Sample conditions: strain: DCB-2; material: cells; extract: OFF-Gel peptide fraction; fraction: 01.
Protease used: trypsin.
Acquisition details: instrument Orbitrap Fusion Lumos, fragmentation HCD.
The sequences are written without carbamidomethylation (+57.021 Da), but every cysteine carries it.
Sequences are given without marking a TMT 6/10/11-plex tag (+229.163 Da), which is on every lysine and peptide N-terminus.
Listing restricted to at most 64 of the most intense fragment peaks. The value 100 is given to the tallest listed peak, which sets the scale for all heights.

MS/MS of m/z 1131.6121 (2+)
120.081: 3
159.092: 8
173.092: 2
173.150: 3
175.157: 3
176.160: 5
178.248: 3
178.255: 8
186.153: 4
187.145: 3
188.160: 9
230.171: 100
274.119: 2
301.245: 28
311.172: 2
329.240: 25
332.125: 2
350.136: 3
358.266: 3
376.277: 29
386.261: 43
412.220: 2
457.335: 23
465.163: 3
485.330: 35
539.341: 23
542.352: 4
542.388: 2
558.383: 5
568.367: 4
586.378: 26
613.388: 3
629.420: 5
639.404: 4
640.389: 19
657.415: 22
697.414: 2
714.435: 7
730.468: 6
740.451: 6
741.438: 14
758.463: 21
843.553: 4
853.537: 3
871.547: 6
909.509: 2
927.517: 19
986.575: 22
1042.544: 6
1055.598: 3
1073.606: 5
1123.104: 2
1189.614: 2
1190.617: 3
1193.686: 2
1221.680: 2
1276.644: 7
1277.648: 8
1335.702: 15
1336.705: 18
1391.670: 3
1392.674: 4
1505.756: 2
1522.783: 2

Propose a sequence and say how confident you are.
#1 VGVTATIDSFDWTTYK (0.99)

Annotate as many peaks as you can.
{"y1": 376.28, "y2": 539.34, "y3": 640.39, "y4": 741.44, "y5": 927.52, "y6": 1042.54, "y7": 1189.61, "y8": 1276.64, "y9": 1391.67, "b1": 329.24, "b2": 386.26, "b3": 485.33, "b4": 586.38, "b5": 657.42, "b6": 758.46, "b7": 871.55, "b8": 986.58, "b9": 1073.61, "b11": 1335.70, "y5-18": 909.51, "b4-18": 568.37, "b5-18": 639.40, "b6-18": 740.45, "b7-18": 853.54, "b9-18": 1055.60, "a1": 301.25, "a2": 358.27, "a3": 457.34, "a4": 558.38, "a5": 629.42, "a6": 730.47, "a7": 843.55, "precursor-17^2": 1123.10, "internal-TA": 173.09, "internal-DSF-18": 332.13, "internal-DSF": 350.14, "internal-DSFD": 465.16, "immonium F": 120.08, "immonium W": 159.09, "tag ion": 230.17, "y7+i": 1190.62, "y8+i": 1277.65, "b11+i": 1336.71, "y9+i": 1392.67}

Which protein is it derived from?
4-phytase (Dhaf_0453, B8G1Z7), residues 397 to 412.

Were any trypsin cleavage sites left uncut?
Zero.